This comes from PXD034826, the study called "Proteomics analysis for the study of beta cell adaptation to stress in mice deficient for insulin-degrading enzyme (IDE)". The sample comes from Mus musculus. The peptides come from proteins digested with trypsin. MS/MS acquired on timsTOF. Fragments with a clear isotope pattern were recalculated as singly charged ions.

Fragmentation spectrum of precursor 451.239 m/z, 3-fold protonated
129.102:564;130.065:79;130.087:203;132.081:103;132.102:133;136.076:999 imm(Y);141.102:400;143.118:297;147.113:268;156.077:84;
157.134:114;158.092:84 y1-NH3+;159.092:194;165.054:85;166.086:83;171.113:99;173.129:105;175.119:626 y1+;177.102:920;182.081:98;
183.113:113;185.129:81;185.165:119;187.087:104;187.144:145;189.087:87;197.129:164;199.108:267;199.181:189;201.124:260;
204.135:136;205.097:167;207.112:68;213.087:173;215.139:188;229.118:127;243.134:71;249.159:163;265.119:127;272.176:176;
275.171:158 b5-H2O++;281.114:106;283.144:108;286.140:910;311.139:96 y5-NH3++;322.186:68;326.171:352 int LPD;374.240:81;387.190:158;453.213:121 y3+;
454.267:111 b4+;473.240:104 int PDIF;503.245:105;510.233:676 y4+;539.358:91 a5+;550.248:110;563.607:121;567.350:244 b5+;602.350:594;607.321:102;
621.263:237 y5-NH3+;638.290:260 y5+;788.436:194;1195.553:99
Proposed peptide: KLPDIFQGYDR, probability 99%
Mods: none; Explained intensity: 30%; Source protein: Protein FAM91A1 (Fam91a1, Q3UVG3); Position in protein: 559-569